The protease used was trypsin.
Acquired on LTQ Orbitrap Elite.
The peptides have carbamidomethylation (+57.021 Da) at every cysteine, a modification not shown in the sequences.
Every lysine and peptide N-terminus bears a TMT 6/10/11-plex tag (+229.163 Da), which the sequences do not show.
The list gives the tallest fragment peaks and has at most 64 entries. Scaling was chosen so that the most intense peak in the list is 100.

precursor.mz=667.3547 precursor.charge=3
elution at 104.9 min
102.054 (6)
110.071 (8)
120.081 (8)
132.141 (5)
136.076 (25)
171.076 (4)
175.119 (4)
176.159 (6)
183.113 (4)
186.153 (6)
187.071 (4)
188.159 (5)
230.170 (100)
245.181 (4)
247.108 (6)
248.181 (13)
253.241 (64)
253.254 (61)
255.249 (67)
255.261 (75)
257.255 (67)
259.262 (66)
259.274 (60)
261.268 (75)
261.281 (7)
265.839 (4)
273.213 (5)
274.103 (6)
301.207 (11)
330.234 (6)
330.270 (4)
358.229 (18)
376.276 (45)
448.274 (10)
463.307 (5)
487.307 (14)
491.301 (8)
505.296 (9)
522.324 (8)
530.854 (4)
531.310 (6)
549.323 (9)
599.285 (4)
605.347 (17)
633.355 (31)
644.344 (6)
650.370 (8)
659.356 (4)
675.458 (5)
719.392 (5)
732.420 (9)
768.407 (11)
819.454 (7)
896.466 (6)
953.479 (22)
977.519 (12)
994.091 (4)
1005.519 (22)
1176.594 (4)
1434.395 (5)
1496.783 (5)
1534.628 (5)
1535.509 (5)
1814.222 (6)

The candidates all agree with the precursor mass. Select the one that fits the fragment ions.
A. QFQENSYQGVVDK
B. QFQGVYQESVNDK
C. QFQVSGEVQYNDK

It is C, QFQVSGEVQYNDK. Ion types: b and y; matched: 5 for A, 6 for B and 11 for C.

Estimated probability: 99%
Peak annotations:
230.170: cleaved tag
376.276: y1
633.355: b3
136.076: imm Y
1005.519: b7
358.229: b1
605.347: y3
977.519: y6-18
768.407: y4
732.420: b4
505.296: b2
120.081: imm F
491.301: y2
819.454: b5
330.234: a1
896.466: y5
102.054: imm E
274.103: SGE internal